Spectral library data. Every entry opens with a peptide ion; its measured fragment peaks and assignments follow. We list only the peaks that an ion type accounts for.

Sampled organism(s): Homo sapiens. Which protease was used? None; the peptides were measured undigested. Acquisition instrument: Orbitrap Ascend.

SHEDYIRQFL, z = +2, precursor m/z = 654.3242
110.072 12 H immonium
120.081 11 F immonium
136.076 20 Y immonium
197.104 5 a2
225.098 62 b2
354.142 9 b3
451.213 4 b7(2+)
469.170 8 b4
563.333 9 y4
588.776 8 b9(2+)
610.807 25 y9(2+)
676.414 6 y5
839.479 25 y6
954.507 35 y7
1029.480 10 b8
1065.545 7 y8-H2O
1083.547 100 y8
Estimated probability: 99%

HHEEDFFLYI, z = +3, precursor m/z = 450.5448
120.081 54 F immonium
132.102 14 y1
136.076 100 Y immonium
275.125 12 b2
295.166 9 y2
324.623 5 b5(2+)
386.157 4 b3-H2O
648.239 20 b5
767.312 5 a6
795.306 92 b6
914.377 21 a7
924.361 5 b7-H2O
942.376 85 b7
1027.467 7 a8
1055.455 26 b8
Estimated probability: 99%

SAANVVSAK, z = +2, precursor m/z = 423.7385
131.082 65 a2
159.077 13 b2
285.155 8 int. ANV
305.182 28 y3
326.147 14 b4-H2O
404.252 23 y4
503.322 12 y5
617.361 26 y6
688.399 100 y7
759.429 11 y8
Estimated probability: 99%